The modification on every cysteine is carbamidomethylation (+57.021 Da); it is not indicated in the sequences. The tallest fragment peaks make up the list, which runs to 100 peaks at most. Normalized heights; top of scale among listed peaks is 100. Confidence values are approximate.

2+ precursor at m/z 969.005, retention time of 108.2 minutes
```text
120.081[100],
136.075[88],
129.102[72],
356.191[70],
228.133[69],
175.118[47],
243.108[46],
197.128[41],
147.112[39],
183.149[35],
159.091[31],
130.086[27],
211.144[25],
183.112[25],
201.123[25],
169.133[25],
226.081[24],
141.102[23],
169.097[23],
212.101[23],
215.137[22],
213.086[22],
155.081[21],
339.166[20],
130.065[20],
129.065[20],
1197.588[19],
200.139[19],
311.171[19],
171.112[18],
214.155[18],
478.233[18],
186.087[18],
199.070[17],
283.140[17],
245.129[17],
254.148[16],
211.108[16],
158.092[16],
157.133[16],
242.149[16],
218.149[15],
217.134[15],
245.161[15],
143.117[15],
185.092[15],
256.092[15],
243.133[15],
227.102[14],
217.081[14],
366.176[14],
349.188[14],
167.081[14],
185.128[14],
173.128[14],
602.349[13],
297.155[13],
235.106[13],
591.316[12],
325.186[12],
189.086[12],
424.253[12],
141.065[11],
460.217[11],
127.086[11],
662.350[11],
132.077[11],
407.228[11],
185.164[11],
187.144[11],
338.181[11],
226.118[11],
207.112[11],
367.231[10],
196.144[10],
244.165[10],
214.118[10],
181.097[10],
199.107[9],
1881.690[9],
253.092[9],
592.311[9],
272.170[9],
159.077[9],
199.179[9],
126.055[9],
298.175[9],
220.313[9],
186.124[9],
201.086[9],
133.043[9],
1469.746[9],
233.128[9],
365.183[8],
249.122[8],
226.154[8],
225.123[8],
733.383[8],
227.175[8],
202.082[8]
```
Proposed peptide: INQIGTLSETFAAIEMAK - very high
Modifications: none
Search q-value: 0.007
Source protein: Enolase (eno, A0A6A7RYX5)
Measured neutral mass: 1935.995 Da
Fragment ions: F immonium 120.081 | y1-H2O 129.102 | y1-NH3 130.086 | y1 147.112 | a2 200.139 | y2-NH3 201.123 | b2-NH3 211.108 | y2 218.149 | b2 228.133 | b3-H2O 338.181 | b3-NH3 339.166 | y3 349.188 | b3 356.191 | y4-H2O 460.217 | y4 478.233 | y5 591.316 | y6 662.350 | y7 733.383 | y11 1197.588

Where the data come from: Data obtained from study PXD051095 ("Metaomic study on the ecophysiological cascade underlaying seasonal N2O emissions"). The sample: organism: wastewater treatment plant microbial community; extract: total protein, tryptic peptides. The digest was prepared with trypsin. Instrument and fragmentation method: Q Exactive Plus, HCD.